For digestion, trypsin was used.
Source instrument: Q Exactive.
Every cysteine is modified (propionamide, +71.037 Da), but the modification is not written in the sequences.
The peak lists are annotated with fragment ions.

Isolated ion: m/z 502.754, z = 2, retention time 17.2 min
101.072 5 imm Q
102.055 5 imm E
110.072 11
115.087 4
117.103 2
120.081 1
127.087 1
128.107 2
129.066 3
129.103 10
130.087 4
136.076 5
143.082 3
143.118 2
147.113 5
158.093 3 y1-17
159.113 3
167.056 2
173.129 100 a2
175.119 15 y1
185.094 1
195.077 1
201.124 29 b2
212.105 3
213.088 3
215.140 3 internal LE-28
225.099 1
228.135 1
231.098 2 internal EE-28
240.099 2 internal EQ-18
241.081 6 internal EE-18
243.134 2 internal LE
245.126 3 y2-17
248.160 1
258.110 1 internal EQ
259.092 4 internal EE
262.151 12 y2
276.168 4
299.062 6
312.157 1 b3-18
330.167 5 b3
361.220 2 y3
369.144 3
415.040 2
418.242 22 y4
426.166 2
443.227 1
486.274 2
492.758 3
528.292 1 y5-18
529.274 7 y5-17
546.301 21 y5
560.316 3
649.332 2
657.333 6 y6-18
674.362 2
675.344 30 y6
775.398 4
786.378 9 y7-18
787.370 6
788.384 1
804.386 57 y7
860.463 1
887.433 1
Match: SLEEQGVSR, 99%
Formula: C40H69N13O17
Cleavages seen: 7 of 8
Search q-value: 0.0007
Neutral mass: 1003.493 Da